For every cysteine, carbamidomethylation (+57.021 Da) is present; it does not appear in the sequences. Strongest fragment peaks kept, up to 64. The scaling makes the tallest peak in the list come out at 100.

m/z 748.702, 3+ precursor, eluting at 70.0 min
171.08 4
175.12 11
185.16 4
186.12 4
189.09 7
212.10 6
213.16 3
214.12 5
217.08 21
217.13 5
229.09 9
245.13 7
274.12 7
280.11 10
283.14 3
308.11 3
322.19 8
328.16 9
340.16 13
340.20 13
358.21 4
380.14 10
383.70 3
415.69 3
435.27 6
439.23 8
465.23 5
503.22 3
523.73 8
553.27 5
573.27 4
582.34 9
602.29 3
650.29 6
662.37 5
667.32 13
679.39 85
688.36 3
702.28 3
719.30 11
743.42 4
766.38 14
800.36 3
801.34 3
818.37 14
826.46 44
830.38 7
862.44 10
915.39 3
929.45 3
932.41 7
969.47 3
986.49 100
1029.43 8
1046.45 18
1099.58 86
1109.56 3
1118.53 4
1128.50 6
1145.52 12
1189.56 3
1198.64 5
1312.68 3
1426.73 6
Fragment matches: 175.12 y1+, 185.16 int VL-CO, 186.12 int VN-CO, 189.09 a2+, 212.10 int PN, 213.16 int VL, 214.12 int VN, 217.08 b2+, 217.13 int FP-CO, 229.09 int NN, 245.13 int FP, 274.12 int LC, 280.11 int CF-CO, 308.11 int CF, 322.19 y2+, 328.16 int VNN, 340.16 int PNQ, 340.20 y5++, 358.21 int PFI, 380.14 b3+, 435.27 y3+, 439.23 int PNQV, 503.22 int YPNQ, 553.27 int PNQVN, 582.34 y4+, 662.37 y5-NH3+, 667.32 int PNQVNN, 679.39 y5+, 702.28 b6-NH3+, 719.30 b6+, 800.36 b7-H2O+, 801.34 b7-NH3+, 818.37 b7+, 826.46 y6+, 915.39 b8-NH3+, 932.41 b8+, 969.47 y7-NH3+, 986.49 y7+, 1029.43 b9-NH3+, 1046.45 b9+, 1099.58 y8+, 1128.50 b10-NH3+, 1145.52 b10+, 1198.64 y9+, 1312.68 y10+, 1426.73 y11+
Best candidate: TDYPNQVNNVLCFPFIFR
Estimated confidence: 0.99
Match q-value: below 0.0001
Taxon: Cupriavidus necator
Measured neutral mass: 2243.084 Da
Order not shown by the fragments: T1-D2, P4-Q6

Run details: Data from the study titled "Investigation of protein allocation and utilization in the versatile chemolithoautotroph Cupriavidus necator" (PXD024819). The specimen is from Cupriavidus necator H16. Recorded for this sample: strain: H16 (DSM 428); genome: GCA_000009285.2; material: whole cells; setting: chemostat steady state; medium: minimal medium, ammonium limitation (fructose carbon source); dilution rate: 0.20 per hour. Proteolysis: trypsin. Recorded with HCD fragmentation (instrument: Q Exactive HF).